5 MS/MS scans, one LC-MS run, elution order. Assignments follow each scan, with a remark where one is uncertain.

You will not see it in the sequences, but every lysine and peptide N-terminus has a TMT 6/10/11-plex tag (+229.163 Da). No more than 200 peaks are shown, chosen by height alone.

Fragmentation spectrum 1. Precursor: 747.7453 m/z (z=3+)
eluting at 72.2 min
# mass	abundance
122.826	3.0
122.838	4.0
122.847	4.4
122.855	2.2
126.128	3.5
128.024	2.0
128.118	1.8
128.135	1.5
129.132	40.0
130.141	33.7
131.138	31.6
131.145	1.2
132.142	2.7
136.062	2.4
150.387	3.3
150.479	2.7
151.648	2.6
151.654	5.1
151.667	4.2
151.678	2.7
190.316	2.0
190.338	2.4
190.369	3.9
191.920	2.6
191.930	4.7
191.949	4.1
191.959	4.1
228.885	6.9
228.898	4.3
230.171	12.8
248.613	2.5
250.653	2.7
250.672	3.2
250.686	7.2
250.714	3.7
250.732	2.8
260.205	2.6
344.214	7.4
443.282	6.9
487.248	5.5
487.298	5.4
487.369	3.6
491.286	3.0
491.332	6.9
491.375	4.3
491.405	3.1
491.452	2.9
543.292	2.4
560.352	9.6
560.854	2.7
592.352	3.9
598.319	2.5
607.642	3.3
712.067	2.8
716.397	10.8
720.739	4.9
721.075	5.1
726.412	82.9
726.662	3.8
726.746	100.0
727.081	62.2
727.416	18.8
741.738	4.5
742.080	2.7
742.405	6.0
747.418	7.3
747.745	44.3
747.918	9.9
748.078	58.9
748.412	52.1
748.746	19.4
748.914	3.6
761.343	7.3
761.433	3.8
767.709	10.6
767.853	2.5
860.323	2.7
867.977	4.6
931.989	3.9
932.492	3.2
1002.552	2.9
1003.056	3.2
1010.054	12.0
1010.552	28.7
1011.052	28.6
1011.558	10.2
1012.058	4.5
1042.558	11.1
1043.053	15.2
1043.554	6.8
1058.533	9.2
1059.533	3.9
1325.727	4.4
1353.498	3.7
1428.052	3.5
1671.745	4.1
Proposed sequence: NVGTDNIDMTAM[Oxidation]KK, 0.30; alternatively NVGTDNIDM[Oxidation]TAMKK, 0.30
Localization is not certain.
Ion assignments under the best match:
126.128 → reporter
128.135 → reporter
129.132 → reporter
130.141 → reporter
131.138 → reporter
131.145 → reporter
132.142 → reporter isotope
230.171 → whole tag
344.214 → b1
443.282 → b2
560.352 → y6-CH4SO^2+
560.854 → y6-CH4SO^2+ isotope
592.352 → y6^2+
726.412 → precursor-CH4SO^3+
726.746 → precursor-CH4SO^3+ isotope
727.081 → precursor-CH4SO^3+ 2nd isotope
727.416 → precursor-CH4SO^3+ 3rd isotope
741.738 → precursor-H2O^3+
747.745 → precursor^3+
748.078 → precursor^3+ isotope
748.412 → precursor^3+ 2nd isotope
748.746 → precursor^3+ 3rd isotope
1058.533 → b8
1059.533 → b8 isotope

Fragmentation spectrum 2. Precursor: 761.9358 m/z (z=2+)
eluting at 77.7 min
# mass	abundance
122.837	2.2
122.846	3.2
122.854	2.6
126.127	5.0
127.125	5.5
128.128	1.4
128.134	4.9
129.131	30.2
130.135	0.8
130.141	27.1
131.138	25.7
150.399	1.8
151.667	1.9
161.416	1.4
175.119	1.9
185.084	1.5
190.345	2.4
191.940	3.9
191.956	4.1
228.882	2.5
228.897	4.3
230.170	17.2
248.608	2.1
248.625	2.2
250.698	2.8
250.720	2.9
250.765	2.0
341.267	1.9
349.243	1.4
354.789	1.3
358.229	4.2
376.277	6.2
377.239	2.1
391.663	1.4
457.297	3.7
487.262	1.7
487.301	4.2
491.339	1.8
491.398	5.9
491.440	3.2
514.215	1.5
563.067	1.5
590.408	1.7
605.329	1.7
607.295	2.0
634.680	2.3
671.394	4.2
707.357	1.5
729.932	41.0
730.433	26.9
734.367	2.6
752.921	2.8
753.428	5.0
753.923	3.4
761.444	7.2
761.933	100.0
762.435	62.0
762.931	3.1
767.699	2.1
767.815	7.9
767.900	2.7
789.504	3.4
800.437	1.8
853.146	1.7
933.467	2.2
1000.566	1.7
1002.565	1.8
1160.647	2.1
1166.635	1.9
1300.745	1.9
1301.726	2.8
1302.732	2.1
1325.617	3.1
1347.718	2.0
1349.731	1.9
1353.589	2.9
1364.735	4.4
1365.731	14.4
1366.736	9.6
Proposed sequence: QVVDEVTM[Oxidation]K, 0.90
Elemental formula: C60[13C]8H117N13[15N]2O21S | Backbone bonds with an ion: 5 of 8 | From protein: Bifunctional protein PyrR (pyrR, A0A0D6UDR4) | Organism: Lacticaseibacillus rhamnosus
Ion assignments:
126.127 → reporter
127.125 → reporter
128.128 → reporter
128.134 → reporter
129.131 → reporter
130.135 → reporter
130.141 → reporter
131.138 → reporter
230.170 → whole tag
358.229 → b1
376.277 → y1
457.297 → b2
671.394 → b4
729.932 → precursor-CH4SO^2+
730.433 → precursor-CH4SO^2+ isotope
752.921 → precursor-H2O^2+
753.428 → precursor-H2O^2+ isotope
753.923 → precursor-H2O^2+ 2nd isotope
761.933 → precursor^2+
762.435 → precursor^2+ isotope
762.931 → precursor^2+ 2nd isotope
800.437 → b5
1002.565 → y7-CH4SO

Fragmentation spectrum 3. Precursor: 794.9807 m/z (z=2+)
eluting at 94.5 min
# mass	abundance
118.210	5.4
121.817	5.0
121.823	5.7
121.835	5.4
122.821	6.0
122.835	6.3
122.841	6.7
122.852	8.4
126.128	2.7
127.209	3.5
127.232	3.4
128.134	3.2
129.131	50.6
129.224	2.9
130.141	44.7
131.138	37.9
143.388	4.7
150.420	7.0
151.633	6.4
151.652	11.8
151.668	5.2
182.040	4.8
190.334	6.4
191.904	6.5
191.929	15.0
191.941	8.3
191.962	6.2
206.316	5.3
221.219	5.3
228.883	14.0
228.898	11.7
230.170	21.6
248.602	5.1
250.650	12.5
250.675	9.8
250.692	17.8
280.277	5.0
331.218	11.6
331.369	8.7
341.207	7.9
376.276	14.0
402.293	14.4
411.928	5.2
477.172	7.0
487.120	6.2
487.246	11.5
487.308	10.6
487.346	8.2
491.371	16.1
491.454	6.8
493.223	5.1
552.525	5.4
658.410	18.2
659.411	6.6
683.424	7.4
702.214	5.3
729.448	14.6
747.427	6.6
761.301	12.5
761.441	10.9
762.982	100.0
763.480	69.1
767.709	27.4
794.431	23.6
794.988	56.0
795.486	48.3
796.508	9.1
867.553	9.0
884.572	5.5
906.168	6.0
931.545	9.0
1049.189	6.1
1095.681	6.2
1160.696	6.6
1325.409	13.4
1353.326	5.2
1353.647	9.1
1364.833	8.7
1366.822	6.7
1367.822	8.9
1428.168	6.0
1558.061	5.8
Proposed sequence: TVM[Oxidation]GLLAPNAK, 0.90
Elemental formula: C65[13C]8H127N15[15N]2O19S | Backbone bonds with an ion: 5 of 10
Ion assignments:
126.128 → reporter
128.134 → reporter
129.131 → reporter
130.141 → reporter
131.138 → reporter
230.170 → whole tag
331.218 → b1
376.276 → y1
402.293 → a2
658.410 → y4
659.411 → y4 isotope
729.448 → y5
747.427 → b5
762.982 → precursor-CH4SO^2+
763.480 → precursor-CH4SO^2+ isotope
796.508 → b6-CH4SO
867.553 → b7-CH4SO
931.545 → b7

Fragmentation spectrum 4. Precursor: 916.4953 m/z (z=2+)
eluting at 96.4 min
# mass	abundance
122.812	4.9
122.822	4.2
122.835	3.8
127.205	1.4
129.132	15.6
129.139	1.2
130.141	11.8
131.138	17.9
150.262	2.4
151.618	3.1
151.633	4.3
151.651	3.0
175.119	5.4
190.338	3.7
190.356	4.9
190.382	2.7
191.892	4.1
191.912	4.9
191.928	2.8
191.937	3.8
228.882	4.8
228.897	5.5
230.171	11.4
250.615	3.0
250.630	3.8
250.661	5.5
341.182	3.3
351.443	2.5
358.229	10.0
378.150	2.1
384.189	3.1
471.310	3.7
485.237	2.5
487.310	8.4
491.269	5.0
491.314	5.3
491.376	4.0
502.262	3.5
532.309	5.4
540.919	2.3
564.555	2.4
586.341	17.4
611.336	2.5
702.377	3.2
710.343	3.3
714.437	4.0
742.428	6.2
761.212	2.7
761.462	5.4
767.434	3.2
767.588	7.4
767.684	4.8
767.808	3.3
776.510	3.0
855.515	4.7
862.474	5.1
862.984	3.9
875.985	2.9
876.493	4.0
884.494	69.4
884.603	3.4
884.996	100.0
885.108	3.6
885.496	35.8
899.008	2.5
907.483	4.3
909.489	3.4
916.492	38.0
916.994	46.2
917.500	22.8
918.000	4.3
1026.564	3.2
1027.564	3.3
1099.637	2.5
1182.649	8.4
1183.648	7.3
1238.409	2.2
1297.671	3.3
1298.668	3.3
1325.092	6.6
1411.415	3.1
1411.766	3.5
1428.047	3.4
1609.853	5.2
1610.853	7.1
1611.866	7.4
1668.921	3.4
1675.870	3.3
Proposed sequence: QIDGVIAGM[Oxidation]SITPER, 0.90
Elemental formula: C75[13C]4H135N20[15N]O26S | Backbone bonds with an ion: 8 of 14
Ion assignments:
129.132 → reporter
129.139 → reporter
130.141 → reporter
131.138 → reporter
175.119 → y1
230.171 → whole tag
358.229 → b1
384.189 → y3-NH3
471.310 → b2
485.237 → y4-NH3
502.262 → y4
586.341 → b3
702.377 → y6
714.437 → a5
742.428 → b5
855.515 → b6
884.494 → precursor-CH4SO^2+
884.996 → precursor-CH4SO^2+ isotope
885.496 → precursor-CH4SO^2+ 2nd isotope
907.483 → precursor-H2O^2+
916.492 → precursor^2+
916.994 → precursor^2+ isotope
917.500 → precursor^2+ 2nd isotope
918.000 → precursor^2+ 3rd isotope
1026.564 → y10-CH4SO
1027.564 → y10-CH4SO isotope
1182.649 → y12-CH4SO
1183.648 → y12-CH4SO isotope
1297.671 → y13-CH4SO
1298.668 → y13-CH4SO isotope

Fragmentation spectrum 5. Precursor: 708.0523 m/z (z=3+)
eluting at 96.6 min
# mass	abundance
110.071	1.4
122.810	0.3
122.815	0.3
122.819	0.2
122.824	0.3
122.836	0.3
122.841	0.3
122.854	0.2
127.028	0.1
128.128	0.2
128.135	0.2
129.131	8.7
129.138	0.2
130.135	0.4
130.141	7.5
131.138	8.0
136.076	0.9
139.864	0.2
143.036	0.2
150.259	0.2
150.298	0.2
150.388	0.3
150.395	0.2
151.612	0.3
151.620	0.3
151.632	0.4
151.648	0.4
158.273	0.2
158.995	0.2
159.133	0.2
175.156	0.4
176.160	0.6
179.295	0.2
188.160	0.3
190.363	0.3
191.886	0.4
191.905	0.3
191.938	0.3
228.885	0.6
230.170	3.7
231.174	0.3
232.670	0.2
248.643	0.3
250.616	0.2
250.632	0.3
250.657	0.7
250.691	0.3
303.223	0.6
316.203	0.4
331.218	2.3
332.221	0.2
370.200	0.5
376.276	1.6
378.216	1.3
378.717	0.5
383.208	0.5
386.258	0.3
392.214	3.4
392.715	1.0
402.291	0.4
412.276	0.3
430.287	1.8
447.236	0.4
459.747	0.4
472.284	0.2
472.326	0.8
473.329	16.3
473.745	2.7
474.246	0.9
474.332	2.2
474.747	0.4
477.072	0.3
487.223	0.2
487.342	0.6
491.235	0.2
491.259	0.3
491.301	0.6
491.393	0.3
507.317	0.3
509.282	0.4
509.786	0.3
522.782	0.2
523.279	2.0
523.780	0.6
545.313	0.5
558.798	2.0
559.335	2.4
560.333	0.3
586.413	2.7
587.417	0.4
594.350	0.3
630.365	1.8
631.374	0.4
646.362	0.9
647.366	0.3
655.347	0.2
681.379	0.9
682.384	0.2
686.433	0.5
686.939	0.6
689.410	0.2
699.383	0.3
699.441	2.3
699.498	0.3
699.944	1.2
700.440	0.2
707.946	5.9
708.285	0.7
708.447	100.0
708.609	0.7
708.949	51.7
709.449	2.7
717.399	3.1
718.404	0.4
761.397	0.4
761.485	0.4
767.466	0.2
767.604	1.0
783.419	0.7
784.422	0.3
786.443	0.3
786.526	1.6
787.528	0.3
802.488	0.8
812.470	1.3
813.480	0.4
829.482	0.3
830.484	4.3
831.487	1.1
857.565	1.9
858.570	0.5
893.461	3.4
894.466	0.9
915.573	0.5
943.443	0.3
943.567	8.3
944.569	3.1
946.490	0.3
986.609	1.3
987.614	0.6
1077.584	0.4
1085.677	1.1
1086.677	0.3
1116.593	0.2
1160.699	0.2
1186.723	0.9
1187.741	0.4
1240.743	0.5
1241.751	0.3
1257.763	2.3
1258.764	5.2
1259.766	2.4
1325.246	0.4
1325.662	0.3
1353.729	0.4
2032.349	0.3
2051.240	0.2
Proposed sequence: ISDTHYVALPDSSMK, 0.90
Elemental formula: C88[13C]8H154N20[15N]2O29S | Backbone bonds with an ion: 12 of 14 | From protein: ABC transporter ATP-binding protein (E6L36_06560, A0A508Z5G3) | Organism: Lacticaseibacillus rhamnosus
Ion assignments:
110.071 → imm(H)
128.128 → reporter
128.135 → reporter
129.131 → reporter
129.138 → reporter
130.135 → reporter
130.141 → reporter
131.138 → reporter
136.076 → imm(Y)
230.170 → whole tag
231.174 → whole tag isotope
376.276 → y1
383.208 → b5-H2O^2+
392.214 → b5^2+
392.715 → b5^2+ isotope
402.291 → a2
412.276 → b2-H2O
430.287 → b2
447.236 → y6^2+
473.745 → b6^2+
474.246 → b6^2+ isotope
474.747 → b6^2+ 2nd isotope
507.317 → y2
523.279 → b7^2+
523.780 → b7^2+ isotope
545.313 → b3
558.798 → b8^2+
594.350 → y3
646.362 → b4
647.366 → b4 isotope
681.379 → y4
682.384 → y4 isotope
783.419 → b5
784.422 → b5 isotope
893.461 → y6
894.466 → y6 isotope
946.490 → b6
1077.584 → y8
1116.593 → b8
Probable co-eluting peptide: TVEASIIPK [z=2] - y2 473.329, y3 586.413, b4 630.365, y4 699.498, b5 717.399, y5 786.526, b6 830.484, y6 857.565, b7 943.567, y7 986.609, y8 1085.677

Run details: Species: Lacticaseibacillus rhamnosus. The digesting enzyme was trypsin. Acquired with HCD fragmentation.